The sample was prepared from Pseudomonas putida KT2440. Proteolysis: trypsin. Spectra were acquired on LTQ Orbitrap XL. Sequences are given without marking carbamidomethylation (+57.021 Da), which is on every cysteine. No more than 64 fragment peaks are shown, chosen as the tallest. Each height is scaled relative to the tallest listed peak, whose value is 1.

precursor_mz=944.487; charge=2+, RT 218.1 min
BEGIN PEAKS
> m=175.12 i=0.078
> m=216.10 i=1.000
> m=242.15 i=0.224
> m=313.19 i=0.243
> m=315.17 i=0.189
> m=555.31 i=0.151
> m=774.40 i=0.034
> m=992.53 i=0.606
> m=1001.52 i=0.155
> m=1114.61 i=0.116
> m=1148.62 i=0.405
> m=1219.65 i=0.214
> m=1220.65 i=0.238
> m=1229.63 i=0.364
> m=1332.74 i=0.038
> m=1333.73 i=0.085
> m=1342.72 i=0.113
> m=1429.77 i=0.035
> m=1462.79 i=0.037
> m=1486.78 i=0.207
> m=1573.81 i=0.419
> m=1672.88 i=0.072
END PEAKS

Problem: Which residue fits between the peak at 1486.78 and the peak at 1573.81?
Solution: A residue mass of 87.03, that of serine (S), matches the observed gap of 87.03.

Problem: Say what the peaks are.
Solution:
* 175.12 = y1
* 216.10 = b2
* 315.17 = b3
* 774.40 = y6
* 1001.52 = y8
* 1114.61 = y9
* 1229.63 = y10
* 1342.72 = y11
* 1429.77 = y12
* 1486.78 = y13
* 1573.81 = y14
* 1672.88 = y15

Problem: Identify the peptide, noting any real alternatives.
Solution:
* SQVSGSIDLNLEELIDR (prob. 0.99)